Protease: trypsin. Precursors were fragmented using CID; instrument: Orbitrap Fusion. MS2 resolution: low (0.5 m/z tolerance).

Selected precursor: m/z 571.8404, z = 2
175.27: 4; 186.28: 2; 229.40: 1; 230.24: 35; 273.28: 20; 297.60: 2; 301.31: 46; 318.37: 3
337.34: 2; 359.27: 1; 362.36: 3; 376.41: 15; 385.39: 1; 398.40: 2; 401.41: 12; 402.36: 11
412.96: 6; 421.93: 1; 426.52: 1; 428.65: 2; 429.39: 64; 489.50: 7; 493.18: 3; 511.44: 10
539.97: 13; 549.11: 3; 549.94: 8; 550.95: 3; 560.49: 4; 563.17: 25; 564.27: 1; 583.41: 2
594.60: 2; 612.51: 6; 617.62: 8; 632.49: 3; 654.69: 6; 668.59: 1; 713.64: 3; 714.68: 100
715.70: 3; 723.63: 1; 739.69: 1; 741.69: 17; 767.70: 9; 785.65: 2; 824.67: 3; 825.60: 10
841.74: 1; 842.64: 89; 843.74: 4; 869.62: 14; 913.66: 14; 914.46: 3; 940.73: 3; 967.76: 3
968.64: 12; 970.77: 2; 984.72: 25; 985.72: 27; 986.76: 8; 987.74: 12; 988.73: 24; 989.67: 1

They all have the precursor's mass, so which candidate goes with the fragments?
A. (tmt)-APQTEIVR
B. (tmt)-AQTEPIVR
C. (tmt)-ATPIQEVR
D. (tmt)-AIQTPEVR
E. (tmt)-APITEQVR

The answer is E. Per candidate, the matched b and y ions number 8 for A, 8 for B, 9 for C, 6 for D and 12 for E.

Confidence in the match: almost certain, 99%
Assignments:
842.64 y7
301.31 b1
563.17 prec-H2O++
273.28 a1
869.62 b6
968.64 b7
402.36 y3
511.44 b3
825.60 y7-NH3
612.51 b4
175.27 y1
843.74 y7 iso1
824.67 y7-H2O
632.49 y5
940.73 a7
594.60 b4-H2O
398.40 b2